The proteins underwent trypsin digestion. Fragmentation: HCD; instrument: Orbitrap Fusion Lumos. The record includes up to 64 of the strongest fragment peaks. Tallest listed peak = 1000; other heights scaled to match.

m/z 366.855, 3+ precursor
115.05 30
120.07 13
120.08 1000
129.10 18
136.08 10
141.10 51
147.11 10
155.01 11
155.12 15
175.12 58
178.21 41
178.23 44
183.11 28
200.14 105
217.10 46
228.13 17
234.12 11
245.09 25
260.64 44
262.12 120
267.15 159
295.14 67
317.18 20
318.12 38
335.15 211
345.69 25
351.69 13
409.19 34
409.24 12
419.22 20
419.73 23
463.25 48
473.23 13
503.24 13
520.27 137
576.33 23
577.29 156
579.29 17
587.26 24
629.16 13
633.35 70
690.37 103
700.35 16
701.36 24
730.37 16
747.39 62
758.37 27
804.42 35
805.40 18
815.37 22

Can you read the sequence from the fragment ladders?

The precursor m/z of 366.855 at charge 3+ translates to a neutral mass of 1097.543 Da.

y series from the C-terminal end, starting value H2O + H+ (19.018):
y1 175.12: +156.10 = R
y2 335.15: +160.03 = C(+57.02)
y? 577.29: +242.14 = a gap that fits E + L/I, or K + N (order open)
y? 690.37: +113.08 = L/I
y? 804.42: +114.05 = N
Final y -> MH+: 294.13 = perhaps F + F

The b-ion series, read from the N-terminus, with a start of 1.007 (one proton):
b2 295.14: +294.13 = perhaps F + F
b3 409.19: +114.05 = N

Combined: <294.13>NL<242.14>C[Carbamidomethyl]R. These steps give only the mass of each gap. L stands for leucine or isoleucine, which have the same mass.

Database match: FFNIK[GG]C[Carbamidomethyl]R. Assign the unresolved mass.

294.13 = FF (calculated 294.137)
242.14 = K[GG] (calculated 242.138)
The whole peptide comes to 1097.544 Da, against 1097.543 measured.

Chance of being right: 99%
Interpreted peaks:
- y1, 175.12
- y2, 335.15
- y3, 577.29
- y4, 690.37
- y4^2, 345.69
- y5, 804.42
- b2, 295.14
- b3, 409.19
- y2-NH3, 318.12
- b5-NH3, 747.39
- a2, 267.15
- NI-CO internal, 200.14
- NI internal, 228.13
- FN-CO internal, 234.12
- FN internal, 262.12
- immonium F, 120.08